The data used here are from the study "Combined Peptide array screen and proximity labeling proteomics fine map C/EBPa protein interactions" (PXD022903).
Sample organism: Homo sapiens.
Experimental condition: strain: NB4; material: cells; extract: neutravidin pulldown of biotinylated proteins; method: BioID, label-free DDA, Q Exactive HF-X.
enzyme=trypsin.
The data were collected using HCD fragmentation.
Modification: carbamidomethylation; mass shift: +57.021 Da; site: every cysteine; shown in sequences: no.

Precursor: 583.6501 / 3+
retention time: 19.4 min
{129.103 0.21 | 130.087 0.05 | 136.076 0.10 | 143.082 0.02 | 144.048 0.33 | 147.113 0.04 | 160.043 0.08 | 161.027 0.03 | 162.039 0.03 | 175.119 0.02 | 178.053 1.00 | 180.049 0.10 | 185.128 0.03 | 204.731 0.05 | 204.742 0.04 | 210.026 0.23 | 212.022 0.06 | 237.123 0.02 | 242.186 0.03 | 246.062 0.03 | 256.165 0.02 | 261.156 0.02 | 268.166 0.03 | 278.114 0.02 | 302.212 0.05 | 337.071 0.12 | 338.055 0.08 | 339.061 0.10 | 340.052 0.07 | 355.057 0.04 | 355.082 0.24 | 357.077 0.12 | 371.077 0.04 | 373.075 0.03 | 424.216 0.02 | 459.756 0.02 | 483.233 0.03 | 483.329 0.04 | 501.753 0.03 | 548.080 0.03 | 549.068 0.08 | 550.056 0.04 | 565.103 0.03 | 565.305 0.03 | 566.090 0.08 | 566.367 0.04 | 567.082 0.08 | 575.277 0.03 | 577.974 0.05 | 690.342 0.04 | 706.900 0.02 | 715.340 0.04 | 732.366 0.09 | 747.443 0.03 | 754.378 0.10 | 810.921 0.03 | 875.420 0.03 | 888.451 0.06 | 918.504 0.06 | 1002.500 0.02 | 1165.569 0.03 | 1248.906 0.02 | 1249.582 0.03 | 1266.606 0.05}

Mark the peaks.
y1 +K: 147.113
y2 +N: 261.156
y6: 732.366
y8 +GV: 888.451
y9 +N: 1002.500
y9++: 501.753
y10 +Y: 1165.569
y11 +T: 1266.606
y14++ +AAV: 754.378
y15++ +L: 810.921
b2 +KL: 242.186
b5 +AAV: 483.329
b7 +TY: 747.443
b9 +NG: 918.504
b9++: 459.756
y1-H2O: 129.103
y1-NH3: 130.087
y6-NH3: 715.340
y11-NH3: 1249.582
b6-H2O: 566.367
precursor-NH3+++: 577.974
Y immonium: 136.076

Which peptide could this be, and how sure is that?
KLAAVTYNGVDNNKNK [99%]

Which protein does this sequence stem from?
Septin-7 (SEPTIN7, Q16181), residues 313 to 328.